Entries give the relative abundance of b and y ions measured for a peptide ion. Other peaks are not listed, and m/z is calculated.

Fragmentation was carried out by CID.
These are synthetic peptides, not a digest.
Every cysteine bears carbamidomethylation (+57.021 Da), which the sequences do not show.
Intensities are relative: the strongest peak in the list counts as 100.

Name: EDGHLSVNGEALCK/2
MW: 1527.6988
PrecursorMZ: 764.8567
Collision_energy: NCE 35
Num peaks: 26
307.143 12 y2
420.228 8 y3
439.157 12 b4
489.240 4 y9++
491.265 12 y4
552.241 31 b5
611.789 4 b12++
614.311 12 y11++
620.307 8 y5
639.273 8 b6
642.822 62 y12++
677.329 19 y6
691.804 12 b13++
700.335 42 y13++
738.342 19 b7
791.372 35 y7
852.385 4 b8
890.440 23 y8
909.406 4 b9
977.472 100 y9
1038.449 8 b10
1090.556 38 y10
1109.486 8 b11
1222.570 12 b12
1284.636 4 y12
1382.600 8 b13

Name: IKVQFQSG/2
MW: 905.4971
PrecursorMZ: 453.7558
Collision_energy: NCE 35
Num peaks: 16
163.071 29 y2
235.160 2 b4++
242.186 53 b2
291.130 17 y3
308.694 1 b5++
341.255 23 b3
372.724 12 b6++
397.214 4 y7++
416.240 58 b7++
438.198 100 y4
469.313 66 b4
566.257 14 y5
616.382 30 b5
665.325 84 y6
744.440 64 b6
793.420 9 y7

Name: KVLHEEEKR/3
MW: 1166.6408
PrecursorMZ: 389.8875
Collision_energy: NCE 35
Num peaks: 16
175.119 18 y1
216.632 7 y3++
239.660 4 b4++
303.214 18 y2
304.182 11 b5++
345.674 21 y5++
368.703 18 b6++
414.204 18 y6++
432.257 7 y3
433.224 14 b7++
470.746 50 y7++
478.314 14 b4
497.272 18 b8++
520.280 100 y8++
561.299 11 y4
690.342 4 y5

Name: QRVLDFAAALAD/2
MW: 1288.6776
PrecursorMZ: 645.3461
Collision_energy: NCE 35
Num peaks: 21
205.082 4 y2
285.167 2 b2
318.166 6 y3
389.203 5 y4
415.730 2 b7++
451.248 12 b8++
460.240 4 y5
486.767 53 b9++
497.319 3 b4
531.277 3 y6
543.309 83 b10++
578.827 100 b11++
612.346 6 b5
678.346 3 y7
759.415 4 b6
793.373 2 y8
830.452 9 b7
901.489 15 b8
972.526 41 b9
1005.525 1 y10
1085.610 13 b10

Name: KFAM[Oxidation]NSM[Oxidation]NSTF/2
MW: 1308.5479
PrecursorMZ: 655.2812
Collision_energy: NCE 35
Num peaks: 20
267.134 22 y2
276.171 5 b2
347.208 8 b3
354.166 3 y3
468.209 5 y4
478.702 15 b8++
494.243 14 b4
522.218 17 b9++
572.742 100 b10++
608.286 59 b5
615.244 22 y5
695.318 7 b6
702.276 10 y6
816.319 14 y7
842.354 20 b7
956.396 27 b8
963.355 14 y8
1034.392 7 y9
1043.428 54 b9
1144.476 10 b10

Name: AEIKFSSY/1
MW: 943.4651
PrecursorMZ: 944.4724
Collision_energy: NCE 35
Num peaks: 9
314.171 9 b3
442.266 22 b4
503.214 5 y4
589.334 96 b5
631.309 58 y5
676.366 59 b6
744.393 100 y6
763.398 70 b7
873.435 2 y7

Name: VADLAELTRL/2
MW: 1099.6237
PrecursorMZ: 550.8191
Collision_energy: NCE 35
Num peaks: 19
171.113 2 b2
286.140 10 b3
288.203 18 y2
389.251 16 y3
399.224 10 b4
465.766 3 y8++
470.261 18 b5
485.272 100 b9++
501.285 5 y9++
502.335 20 y4
599.304 8 b6
631.377 31 y5
702.414 28 y6
712.388 18 b7
813.435 10 b8
815.499 5 y7
930.525 13 y8
969.536 15 b9
1001.563 2 y9

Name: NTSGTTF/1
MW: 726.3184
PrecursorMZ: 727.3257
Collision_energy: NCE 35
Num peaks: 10
216.098 8 b2
267.134 19 y2
303.130 6 b3
360.151 2 b4
368.182 4 y3
425.203 31 y4
461.199 65 b5
512.235 94 y5
562.247 100 b6
613.283 12 y6

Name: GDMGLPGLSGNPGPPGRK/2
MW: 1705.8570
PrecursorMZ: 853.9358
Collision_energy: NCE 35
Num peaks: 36
303.214 2 y2
360.235 1 y3
361.118 3 b4
440.243 4 y9++
457.288 5 y4
474.202 7 b5
483.759 2 y10++
540.301 2 y11++
554.341 10 y5
568.812 5 y12++
571.254 2 b6
611.362 7 y6
617.339 81 y13++
628.276 2 b7
673.881 7 y14++
702.391 11 y15++
708.415 44 y7
741.360 9 b8
767.912 100 y16++
780.883 13 b17++
822.458 50 y8
825.425 24 y17++
828.392 6 b9
879.480 14 y9
885.413 3 b10
966.512 20 y10
999.456 7 b11
1079.596 7 y11
1096.509 2 b12
1136.617 9 y12
1153.531 6 b13
1233.670 69 y13
1250.583 3 b14
1347.636 3 b15
1403.775 2 y15
1560.759 3 b17